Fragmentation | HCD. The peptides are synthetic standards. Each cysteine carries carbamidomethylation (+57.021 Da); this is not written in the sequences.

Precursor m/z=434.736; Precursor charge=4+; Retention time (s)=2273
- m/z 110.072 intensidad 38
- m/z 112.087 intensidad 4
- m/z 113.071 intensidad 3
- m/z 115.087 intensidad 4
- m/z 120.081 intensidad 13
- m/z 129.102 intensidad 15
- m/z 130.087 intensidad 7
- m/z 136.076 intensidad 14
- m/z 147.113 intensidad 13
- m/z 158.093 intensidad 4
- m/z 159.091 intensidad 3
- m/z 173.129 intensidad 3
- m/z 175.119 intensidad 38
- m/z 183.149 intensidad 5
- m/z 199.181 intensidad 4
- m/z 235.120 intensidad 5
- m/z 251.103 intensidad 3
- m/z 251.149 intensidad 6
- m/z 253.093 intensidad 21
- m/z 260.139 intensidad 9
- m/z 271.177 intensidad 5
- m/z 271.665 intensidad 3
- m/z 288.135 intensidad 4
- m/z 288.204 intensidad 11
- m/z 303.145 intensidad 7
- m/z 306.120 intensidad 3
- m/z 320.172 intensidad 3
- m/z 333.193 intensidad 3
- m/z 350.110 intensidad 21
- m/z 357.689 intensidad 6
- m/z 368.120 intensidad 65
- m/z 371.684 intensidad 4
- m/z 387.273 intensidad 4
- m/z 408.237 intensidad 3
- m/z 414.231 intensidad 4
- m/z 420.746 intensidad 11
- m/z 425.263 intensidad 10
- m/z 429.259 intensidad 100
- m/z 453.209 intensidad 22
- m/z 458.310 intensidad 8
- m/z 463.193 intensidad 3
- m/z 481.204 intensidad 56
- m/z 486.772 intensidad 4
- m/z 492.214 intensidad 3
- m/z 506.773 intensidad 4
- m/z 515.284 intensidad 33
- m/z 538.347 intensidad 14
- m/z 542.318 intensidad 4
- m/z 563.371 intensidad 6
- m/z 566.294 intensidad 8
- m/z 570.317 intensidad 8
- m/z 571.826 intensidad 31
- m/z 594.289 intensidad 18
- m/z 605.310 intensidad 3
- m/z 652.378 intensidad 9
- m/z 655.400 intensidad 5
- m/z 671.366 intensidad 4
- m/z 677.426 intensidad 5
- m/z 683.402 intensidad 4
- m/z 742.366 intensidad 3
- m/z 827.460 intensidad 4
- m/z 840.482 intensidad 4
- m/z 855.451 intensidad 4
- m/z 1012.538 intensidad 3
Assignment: HDDLLLGDYRLHLR
ID confidence: confident
Mods: none
Chemical formula: C77H122N24O22
Calculated monoisotopic mass: 1734.9166 Da
Share of listed intensity explained: 76%
Backbone bonds with an ion: 11 of 13
Measured neutral mass: 1734.915 Da
Order taken from the database: H1-D2, Y9-R10
Peak identities: 429.259 y6 2+; 368.120 b3; 481.204 b4; 110.072 imm H; 175.119 y1; 515.284 y8 2+; 571.826 y9 2+; 453.209 a4; 350.110 b3-H2O; 253.093 b2; 594.289 b5; 136.076 imm Y; 538.347 y4; 420.746 y6-NH3 2+; 288.204 y2; 425.263 y3; 570.317 int YRLH; 566.294 a5; 251.149 int LH; 677.426 y5-NH3; 271.177 y2-NH3; 158.093 y1-NH3; 486.772 y7 2+; 840.482 y6-NH3; 506.773 y8-NH3 2+; 112.087 imm R-NH3; 463.193 b4-H2O; 320.172 int YR; 408.237 y3-NH3; 1012.538 y8-NH3